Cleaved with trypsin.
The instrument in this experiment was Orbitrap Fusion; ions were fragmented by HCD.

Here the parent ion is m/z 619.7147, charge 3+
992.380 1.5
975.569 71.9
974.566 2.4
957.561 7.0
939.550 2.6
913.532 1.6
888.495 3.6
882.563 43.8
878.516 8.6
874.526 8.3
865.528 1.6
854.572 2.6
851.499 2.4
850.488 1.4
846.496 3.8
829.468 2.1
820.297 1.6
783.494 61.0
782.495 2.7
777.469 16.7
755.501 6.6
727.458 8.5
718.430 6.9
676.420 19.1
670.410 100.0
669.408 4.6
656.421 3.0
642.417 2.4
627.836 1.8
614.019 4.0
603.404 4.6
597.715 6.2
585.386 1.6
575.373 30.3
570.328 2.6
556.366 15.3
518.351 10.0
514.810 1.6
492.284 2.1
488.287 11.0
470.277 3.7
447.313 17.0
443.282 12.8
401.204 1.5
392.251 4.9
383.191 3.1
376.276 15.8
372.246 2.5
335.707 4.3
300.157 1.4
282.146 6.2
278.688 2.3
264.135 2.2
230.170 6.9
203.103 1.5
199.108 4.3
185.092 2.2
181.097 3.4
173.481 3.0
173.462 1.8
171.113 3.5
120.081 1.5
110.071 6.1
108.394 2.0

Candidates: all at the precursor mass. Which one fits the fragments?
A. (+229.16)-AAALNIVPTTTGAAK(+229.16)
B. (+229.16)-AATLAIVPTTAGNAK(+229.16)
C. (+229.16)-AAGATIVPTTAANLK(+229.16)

Answer: A

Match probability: 99%
Fragment annotation:
internal-PT-CO: 171.11
internal-PT-H2O: 181.10
internal-TT-H2O: 185.09
internal-PT: 199.11
internal-TT: 203.10
tag ion: 230.17
internal-PTT-H2O: 282.15
internal-PTT: 300.16
b2: 372.25
y1: 376.28
internal-PTTT: 401.20
b3: 443.28
y2: 447.31
y8(2+): 488.29
y3: 518.35
b4: 556.37
y4: 575.37
a5: 642.42
b5: 670.41
y5: 676.42
a6: 755.50
y6: 777.47
b6: 783.49
a7: 854.57
b7-NH3: 865.53
y7: 878.52
b7: 882.56
y8-H2O: 957.56
y8: 975.57